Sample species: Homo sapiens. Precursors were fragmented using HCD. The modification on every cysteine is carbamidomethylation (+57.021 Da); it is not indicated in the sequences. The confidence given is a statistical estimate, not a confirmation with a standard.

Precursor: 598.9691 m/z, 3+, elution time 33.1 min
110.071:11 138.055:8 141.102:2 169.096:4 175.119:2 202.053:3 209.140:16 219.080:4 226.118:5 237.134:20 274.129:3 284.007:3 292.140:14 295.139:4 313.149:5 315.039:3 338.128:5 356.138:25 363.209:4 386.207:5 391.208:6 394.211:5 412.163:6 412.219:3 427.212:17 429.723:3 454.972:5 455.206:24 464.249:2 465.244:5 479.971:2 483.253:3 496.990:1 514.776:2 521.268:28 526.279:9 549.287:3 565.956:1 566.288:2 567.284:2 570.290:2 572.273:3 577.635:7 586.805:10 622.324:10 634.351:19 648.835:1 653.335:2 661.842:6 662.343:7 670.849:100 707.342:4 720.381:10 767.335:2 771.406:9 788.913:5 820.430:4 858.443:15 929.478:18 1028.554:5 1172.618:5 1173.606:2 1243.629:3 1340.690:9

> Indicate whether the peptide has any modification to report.
Yes, the peptide has oxidation on M2.

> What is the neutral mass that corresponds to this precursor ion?
1793.885 Da, i.e. (m/z − 1.00728) × 3.

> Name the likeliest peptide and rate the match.
* AM(+15.99)HVPAGSVASHLGTTSR	very high, 99%

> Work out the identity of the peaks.
imm(H) = 110.071; internal PA-28 = 141.102; internal PA = 169.096; y1 = 175.119; internal HV-28 = 209.140; b2 = 219.080; internal PAG = 226.118; internal HV = 237.134; b3-64 = 292.140; internal PAGS = 313.149; b3-18 = 338.128; b3 = 356.138; y7(2+) = 386.207; b4-64 = 391.208; internal PAGSV = 412.219; a4 = 427.212; y8(2+) = 429.723; b4 = 455.206; y4 = 464.249; y9(2+) = 465.244; internal PAGSVA = 483.253; y10(2+) = 514.776; y5 = 521.268; y16(3+) = 526.279; y11-18(2+) = 549.287; b12-18(2+) = 572.273; prec-64(3+) = 577.635; y12(2+) = 586.805; y13(2+) = 622.324; y6 = 634.351; y14-18(2+) = 661.842; y14-17(2+) = 662.343; y14(2+) = 670.849; y15(2+) = 720.381; y7 = 771.406; y16(2+) = 788.913; y8 = 858.443; y9 = 929.478; y10 = 1028.554; y13 = 1243.629; y14 = 1340.690